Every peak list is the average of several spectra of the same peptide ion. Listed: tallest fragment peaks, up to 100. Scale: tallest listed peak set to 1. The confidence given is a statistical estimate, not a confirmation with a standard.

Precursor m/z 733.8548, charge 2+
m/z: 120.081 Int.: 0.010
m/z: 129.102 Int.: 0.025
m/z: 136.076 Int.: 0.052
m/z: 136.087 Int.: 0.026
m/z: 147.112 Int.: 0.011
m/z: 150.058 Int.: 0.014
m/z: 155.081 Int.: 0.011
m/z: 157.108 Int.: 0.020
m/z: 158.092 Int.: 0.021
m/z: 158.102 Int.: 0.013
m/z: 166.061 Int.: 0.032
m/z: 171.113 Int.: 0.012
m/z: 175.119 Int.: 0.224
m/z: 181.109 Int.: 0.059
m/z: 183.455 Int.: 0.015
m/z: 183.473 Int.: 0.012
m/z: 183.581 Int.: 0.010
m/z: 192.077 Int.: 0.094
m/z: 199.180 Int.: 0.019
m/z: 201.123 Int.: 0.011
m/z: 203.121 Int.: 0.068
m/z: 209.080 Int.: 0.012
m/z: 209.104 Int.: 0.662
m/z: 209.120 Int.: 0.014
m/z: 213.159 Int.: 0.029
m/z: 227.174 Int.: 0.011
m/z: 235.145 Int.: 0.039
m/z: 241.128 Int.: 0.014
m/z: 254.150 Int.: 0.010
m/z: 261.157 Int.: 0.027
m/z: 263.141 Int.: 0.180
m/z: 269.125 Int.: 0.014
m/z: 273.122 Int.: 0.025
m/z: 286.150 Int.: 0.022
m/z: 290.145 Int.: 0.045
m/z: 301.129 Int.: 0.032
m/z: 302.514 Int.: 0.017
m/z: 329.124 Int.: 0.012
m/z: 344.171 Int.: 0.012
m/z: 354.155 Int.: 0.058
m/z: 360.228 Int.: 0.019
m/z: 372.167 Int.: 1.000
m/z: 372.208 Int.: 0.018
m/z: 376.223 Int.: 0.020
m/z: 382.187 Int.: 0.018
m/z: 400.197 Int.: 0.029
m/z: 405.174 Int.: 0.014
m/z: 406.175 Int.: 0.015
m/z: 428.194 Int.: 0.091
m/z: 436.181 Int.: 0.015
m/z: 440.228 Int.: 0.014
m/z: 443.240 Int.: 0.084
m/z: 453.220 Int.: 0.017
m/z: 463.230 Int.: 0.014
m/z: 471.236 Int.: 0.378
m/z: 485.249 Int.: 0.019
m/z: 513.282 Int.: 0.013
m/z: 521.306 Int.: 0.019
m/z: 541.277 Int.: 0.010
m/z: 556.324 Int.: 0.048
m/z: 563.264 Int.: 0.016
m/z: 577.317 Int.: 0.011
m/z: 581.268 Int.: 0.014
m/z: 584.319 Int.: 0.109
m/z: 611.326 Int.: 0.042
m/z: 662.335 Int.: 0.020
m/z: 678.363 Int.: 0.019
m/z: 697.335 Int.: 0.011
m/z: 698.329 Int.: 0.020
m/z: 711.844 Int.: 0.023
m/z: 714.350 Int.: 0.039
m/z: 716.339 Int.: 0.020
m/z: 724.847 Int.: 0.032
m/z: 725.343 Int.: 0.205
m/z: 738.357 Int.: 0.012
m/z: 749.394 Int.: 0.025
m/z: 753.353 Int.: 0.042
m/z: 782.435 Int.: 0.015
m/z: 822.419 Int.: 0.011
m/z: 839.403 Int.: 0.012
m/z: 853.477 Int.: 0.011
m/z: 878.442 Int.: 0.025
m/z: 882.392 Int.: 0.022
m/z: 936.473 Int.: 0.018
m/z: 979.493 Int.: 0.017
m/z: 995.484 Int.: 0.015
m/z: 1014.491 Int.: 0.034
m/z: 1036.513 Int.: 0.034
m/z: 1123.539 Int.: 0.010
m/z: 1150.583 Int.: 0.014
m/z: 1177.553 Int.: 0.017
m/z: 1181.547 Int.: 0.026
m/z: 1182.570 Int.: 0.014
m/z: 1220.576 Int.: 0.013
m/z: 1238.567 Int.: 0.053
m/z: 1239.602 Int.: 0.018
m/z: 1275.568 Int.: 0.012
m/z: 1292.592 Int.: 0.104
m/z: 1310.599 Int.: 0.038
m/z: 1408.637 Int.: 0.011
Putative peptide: REWLEATGAYDR
Certainty: 0.99
Ions assigned: 175.119: y1, 725.343: parent-NH3^2, 1292.592: b11, 136.076: Imm-Y, 290.145: y2, 753.353: y7, 714.350: b5, 1310.599: y11, 1014.491: b9, 724.847: parent-H2O^2, 1181.547: y10, 273.122: y2-NH3, 286.150: b2, 882.392: y8, 158.092: y1-NH3, 157.108: y1-H2O, 1177.553: b10, 563.264: y5-H2O, 995.484: y9, 436.181: y3-NH3, 463.230: b8-H2O^2, 269.125: b2-NH3, 581.268: y5, 1182.570: y10+i, 1275.568: b11-NH3, 697.335: b5-NH3

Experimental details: The specimen is from Escherichia coli. For these spectra the fragmentation method was HCD.